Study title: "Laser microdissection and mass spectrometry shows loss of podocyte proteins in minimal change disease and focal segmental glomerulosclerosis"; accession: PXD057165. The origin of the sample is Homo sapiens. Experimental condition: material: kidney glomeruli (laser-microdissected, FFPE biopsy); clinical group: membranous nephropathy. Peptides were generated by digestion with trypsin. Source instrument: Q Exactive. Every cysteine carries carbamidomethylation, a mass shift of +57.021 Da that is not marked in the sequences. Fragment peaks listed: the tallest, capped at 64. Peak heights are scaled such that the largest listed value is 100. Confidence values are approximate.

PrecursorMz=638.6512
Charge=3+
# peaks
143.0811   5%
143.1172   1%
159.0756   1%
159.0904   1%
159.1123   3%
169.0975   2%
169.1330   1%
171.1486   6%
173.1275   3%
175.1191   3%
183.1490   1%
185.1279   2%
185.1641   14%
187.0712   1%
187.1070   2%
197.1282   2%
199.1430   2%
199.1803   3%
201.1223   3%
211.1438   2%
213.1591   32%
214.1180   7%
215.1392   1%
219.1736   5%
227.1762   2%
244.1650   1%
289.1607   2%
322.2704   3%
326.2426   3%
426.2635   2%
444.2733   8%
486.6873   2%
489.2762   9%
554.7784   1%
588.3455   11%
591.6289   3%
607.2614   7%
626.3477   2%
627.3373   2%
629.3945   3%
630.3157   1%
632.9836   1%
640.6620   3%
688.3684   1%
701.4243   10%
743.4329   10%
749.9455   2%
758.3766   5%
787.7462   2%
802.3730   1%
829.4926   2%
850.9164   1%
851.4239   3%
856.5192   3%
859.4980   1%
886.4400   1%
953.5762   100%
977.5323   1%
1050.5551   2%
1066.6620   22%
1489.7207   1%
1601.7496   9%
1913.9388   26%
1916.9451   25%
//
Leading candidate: AAAVSSGFDGAIQLVSLGGR plus a calcium ion in place of two protons (+37.947 Da), site not determined (prob. 0.40)
Measured neutral mass: 1912.932 Da
Explained peaks:
* 175.1191 = y1
* 289.1607 = y3
* 489.2762 = y5
* 588.3455 = y6
* 701.4243 = y7
* 829.4926 = y8
* 1601.7496 = y16
* 850.9164 = y17^2
* 886.4400 = y18^2
* 143.0811 = b2
* 214.1180 = b3
* 1913.9388 = precursor